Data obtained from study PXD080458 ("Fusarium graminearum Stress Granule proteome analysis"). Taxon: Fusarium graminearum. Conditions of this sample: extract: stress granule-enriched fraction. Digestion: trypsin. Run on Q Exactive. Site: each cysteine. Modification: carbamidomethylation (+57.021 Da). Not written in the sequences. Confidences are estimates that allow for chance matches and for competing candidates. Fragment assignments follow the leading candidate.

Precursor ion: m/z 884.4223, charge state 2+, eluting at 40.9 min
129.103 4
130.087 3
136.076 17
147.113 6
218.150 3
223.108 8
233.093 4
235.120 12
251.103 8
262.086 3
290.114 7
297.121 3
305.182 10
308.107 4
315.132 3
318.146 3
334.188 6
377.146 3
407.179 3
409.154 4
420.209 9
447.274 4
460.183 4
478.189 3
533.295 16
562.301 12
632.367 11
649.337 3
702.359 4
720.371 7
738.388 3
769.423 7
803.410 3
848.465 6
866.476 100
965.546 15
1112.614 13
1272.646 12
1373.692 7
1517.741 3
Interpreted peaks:
147.11  y1 +K
218.15  y2 +A
305.18  y3 +S
420.21  y4 +D
533.30  y5 +L
632.37  y6 +V
769.42  y7 +H
866.48  y8 +P
965.55  y9 +V
1112.61  y10 +F
1272.65  y11 +C
1373.69  y12 +T
1517.74  y14 +GS
251.10  b2 +YS
129.10  y1-18
130.09  y1-17
848.47  y8-18
233.09  b2-18
290.11  b3-18
377.15  b4-18
223.11  a2
235.12  internal PH
262.09  internal TC
308.11  internal CF
334.19  internal VPH
407.18  internal CFV
409.15  internal TCF
447.27  internal PHVL
562.30  internal PHVLD
649.34  internal PHVLDS
136.08  imm(Y)
Suggested sequence: YSGSTCFVPHVLDSAK
ID confidence: secure, 99%
Modified residues: only the fixed ones
Formula: C78H118N20O25S
Monoisotopic mass: 1766.8298 Da
Intensity explained: 91%
Protein's organism: Gibberella zeae
Observed mass: 1766.830 Da
Order not shown by the fragments: Y1-S2, G3-S4